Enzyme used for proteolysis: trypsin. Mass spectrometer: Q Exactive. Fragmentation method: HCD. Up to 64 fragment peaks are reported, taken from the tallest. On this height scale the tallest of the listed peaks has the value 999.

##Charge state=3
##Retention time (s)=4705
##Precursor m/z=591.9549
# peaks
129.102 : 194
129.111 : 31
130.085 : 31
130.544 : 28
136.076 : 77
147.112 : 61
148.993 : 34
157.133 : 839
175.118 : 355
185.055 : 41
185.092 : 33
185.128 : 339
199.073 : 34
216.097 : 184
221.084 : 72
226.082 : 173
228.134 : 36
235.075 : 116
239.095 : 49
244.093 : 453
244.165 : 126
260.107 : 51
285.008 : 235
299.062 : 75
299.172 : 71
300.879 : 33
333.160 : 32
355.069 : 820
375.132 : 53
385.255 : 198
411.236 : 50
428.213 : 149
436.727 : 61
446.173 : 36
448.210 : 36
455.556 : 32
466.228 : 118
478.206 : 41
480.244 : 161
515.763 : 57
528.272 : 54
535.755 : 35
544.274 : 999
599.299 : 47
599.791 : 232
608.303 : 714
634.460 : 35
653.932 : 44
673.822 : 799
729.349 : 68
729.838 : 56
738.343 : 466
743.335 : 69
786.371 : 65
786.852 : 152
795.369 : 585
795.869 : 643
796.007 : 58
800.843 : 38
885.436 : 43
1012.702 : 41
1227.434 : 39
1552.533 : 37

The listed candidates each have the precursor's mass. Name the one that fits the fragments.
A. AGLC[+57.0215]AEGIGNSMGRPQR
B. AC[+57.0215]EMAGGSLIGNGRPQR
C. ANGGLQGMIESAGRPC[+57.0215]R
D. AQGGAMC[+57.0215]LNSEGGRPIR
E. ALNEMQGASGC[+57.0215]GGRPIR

Answer: E, ALNEMQGASGC[+57.0215]GGRPIR. Matched b and y ions stand at 1 for A, 1 for B, 2 for C, 2 for D and 13 for E.

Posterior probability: 99%
Matched peaks: 157.133 a2; 175.118 y1; 185.128 b2; 216.097 internal-GAS; 226.082 internal-NE-18; 228.134 internal-LN; 244.093 internal-NE; 260.107 internal-MQ; 299.172 b3; 375.132 internal-NEM; 385.255 y3; 428.213 b4; 436.727 y8^2+; 480.244 y9^2+; 515.763 y10^2+; 535.755 y11-17^2+; 544.274 y11^2+; 599.299 y12-18^2+; 599.791 y12-17^2+; 608.303 y12^2+; 673.822 y13^2+; 729.838 y14-17^2+; 738.343 y14^2+; 786.852 y15-17^2+; 795.369 y15^2+; 795.869 y15^2+ isotope